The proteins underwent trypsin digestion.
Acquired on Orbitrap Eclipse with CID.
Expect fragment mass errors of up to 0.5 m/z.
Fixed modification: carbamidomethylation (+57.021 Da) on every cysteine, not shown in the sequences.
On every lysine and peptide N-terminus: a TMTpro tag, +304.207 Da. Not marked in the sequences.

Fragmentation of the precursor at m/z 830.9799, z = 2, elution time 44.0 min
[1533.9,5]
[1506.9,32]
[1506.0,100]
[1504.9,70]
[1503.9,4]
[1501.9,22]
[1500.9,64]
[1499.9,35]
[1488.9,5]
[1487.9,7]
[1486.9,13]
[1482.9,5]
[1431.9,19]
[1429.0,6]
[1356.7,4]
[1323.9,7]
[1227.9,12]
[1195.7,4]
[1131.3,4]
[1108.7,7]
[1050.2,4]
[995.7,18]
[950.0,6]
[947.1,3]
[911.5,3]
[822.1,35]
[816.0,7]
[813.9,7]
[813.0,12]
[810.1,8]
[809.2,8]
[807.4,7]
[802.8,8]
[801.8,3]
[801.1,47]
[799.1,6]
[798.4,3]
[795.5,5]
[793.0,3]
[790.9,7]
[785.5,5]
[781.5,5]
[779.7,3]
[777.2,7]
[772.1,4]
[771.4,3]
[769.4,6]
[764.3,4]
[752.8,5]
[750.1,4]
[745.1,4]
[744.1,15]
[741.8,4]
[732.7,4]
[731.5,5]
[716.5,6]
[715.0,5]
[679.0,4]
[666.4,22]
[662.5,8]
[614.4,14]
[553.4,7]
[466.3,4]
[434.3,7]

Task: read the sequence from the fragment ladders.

A neutral mass of 1659.945 Da follows from the precursor at m/z 830.9799 with charge 2+.

Beginning at water plus a proton (19.018), read the y ions from the C-terminus:
y? 466.3: +447.3 = an unresolved gap
y? 553.4: +87.1 = S
y? 666.4: +113.0 = L/I
y? 795.5: +129.1 = E
y? 1227.9: +432.4 = K(+304.21)
Step from the last y ion to MH+: 433.1 = E with the terminal +304.21

b ions read from the N-terminal end; the starting point is a proton (1.007):
b1 434.3: +433.3 = E with the terminal +304.21
b3 995.7: +561.4 = tentatively E + K(+304.21), order unknown
b4 1108.7: +113.0 = L/I
b5 1195.7: +87.0 = S
b? 1323.9: +128.2 = tentatively Q, or A + G, order unknown
b? 1486.9: +163.0 = Y
Last b ion to whole peptide (MH+, less water): 156.0 = R

These singly charged ions give only part of the sequence: EKELS(128.2 Da)YR. Leu and Ile weigh the same, so both are written L.

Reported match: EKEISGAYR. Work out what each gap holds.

GA weighs 128.059, for the gap of 128.2.
Its calculated mass is 1659.944 Da, and the precursor gives 1659.945.

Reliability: 99%
Peak annotations:
m/z 434.3: b1
m/z 466.3: y4
m/z 553.4: y5
m/z 614.4: y8++
m/z 662.5: b7++
m/z 666.4: y6
m/z 744.1: b8++
m/z 795.5: y7
m/z 822.1: prec-H2O++
m/z 995.7: b3
m/z 1108.7: b4
m/z 1195.7: b5
m/z 1227.9: y8
m/z 1323.9: b7
m/z 1486.9: b8
m/z 1487.9: b8 iso1